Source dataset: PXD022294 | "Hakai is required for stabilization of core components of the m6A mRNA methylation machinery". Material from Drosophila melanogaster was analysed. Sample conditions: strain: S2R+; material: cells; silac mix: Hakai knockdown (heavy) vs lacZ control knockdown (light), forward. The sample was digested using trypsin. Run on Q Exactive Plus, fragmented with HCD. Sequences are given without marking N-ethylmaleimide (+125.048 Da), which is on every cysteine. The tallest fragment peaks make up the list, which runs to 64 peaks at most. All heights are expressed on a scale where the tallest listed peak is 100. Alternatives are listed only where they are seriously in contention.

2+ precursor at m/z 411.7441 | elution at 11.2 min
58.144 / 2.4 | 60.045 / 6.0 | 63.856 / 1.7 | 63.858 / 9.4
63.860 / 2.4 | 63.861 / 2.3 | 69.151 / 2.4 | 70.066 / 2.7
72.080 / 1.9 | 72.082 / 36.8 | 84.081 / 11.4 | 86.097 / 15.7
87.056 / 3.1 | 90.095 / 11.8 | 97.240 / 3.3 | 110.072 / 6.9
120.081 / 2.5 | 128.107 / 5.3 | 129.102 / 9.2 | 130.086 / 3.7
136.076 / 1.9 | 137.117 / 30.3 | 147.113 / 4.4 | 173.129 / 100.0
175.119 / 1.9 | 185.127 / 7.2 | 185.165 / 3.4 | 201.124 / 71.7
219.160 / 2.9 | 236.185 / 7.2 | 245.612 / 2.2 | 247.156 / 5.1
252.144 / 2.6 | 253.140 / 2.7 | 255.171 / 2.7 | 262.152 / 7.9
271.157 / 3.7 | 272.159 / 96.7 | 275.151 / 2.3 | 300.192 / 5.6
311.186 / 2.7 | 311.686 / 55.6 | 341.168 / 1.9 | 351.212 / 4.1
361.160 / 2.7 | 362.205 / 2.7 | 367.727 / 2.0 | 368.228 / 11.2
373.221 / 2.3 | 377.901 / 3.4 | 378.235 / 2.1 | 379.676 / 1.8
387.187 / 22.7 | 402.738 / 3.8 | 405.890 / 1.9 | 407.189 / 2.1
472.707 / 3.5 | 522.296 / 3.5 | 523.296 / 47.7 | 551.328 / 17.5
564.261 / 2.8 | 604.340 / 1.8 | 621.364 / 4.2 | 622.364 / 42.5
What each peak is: y1 185.127, y2 272.159, y3 387.187, y4 523.296, y4(2+) 262.152, y5 622.364, y5(2+) 311.686, y6(2+) 368.228, b2 201.124, b3 300.192, b5 551.328, a1 60.045, a2 173.129, parent-H2O(2+) 402.738, int. VK(+8) 236.185, int. K(+8)D 252.144, int. VK(+8)D 351.212, imm V 72.082, imm L/I 86.097
ID: SLVK(+8)DSR(+10) - near certain, 99%
Modifications: a heavy SILAC label on K4 and a heavy SILAC label on R7
Molecular formula: C21[13C]12H61N5[15N]6O12
Mass error: +1.3 ppm
Observed mass: 821.474 Da
Order not fixed by the main ion series: none